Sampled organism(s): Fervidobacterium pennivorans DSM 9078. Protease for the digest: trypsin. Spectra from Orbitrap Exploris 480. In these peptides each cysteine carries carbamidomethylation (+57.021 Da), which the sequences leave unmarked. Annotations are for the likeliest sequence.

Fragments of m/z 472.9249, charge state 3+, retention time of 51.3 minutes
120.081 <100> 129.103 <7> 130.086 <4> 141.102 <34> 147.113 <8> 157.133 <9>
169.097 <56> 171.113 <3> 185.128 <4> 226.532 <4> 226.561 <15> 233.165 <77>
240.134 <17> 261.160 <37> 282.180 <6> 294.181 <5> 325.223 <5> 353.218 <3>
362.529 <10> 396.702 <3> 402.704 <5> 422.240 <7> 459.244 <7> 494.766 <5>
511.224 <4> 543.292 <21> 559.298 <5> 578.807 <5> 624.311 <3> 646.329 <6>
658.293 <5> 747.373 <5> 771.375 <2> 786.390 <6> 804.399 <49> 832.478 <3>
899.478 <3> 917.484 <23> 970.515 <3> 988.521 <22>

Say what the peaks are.
147.113 → y1
294.181 → y2
422.240 → y4
559.298 → y5
646.329 → y6
747.373 → y7
804.399 → y8
402.704 → y8^2
917.484 → y9
459.244 → y9^2
988.521 → y10
494.766 → y10^2
543.292 → y11^2
362.529 → y11^3
578.807 → y12^2
261.160 → b2
129.103 → y1-H2O
130.086 → y1-NH3
786.390 → y8-H2O
899.478 → y9-H2O
970.515 → y10-H2O
233.165 → a2
141.102 → internal-AP-CO
157.133 → internal-LA-CO
169.097 → internal-AP
171.113 → internal-IG
185.128 → internal-LA
240.134 → internal-APA
282.180 → internal-LAP
353.218 → internal-LAPA
120.081 → Imm-F

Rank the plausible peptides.
  FLAPAIGTSHGAFK, probability 99%